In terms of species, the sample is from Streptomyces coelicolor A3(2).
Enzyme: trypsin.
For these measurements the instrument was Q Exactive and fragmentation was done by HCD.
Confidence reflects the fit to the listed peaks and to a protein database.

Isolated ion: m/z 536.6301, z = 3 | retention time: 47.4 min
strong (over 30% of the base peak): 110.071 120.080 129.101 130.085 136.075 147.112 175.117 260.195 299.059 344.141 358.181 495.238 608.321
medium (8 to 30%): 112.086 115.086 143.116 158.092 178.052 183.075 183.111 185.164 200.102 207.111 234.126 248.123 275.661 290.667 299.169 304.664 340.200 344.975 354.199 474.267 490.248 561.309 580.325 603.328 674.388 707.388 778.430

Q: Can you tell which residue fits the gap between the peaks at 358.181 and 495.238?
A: Here the gap is 137.057, a match for histidine (H) with its residue mass of 137.059.

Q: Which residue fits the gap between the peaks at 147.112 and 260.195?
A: The separation is 113.083, consistent with leucine or isoleucine (L/I) at residue mass 113.084.

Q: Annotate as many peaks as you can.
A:
m/z 147.112: y1
m/z 260.195: y2
m/z 490.248: y4
m/z 603.328: y5
m/z 358.181: b3
m/z 495.238: b4
m/z 248.123: b4^2
m/z 608.321: b5
m/z 304.664: b5^2
m/z 707.388: b6
m/z 354.199: b6^2
m/z 778.430: b7
m/z 129.101: y1-H2O
m/z 130.085: y1-NH3
m/z 580.325: a5
m/z 200.102: int. AQ
m/z 299.169: int. VAQ
m/z 344.141: int. IDD
m/z 110.071: imm H
m/z 112.086: imm R-NH3

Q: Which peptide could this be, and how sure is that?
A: SNRHIVAQVIDDIK
Estimated confidence: 0.99

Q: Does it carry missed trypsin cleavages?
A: The count is 1, after R3.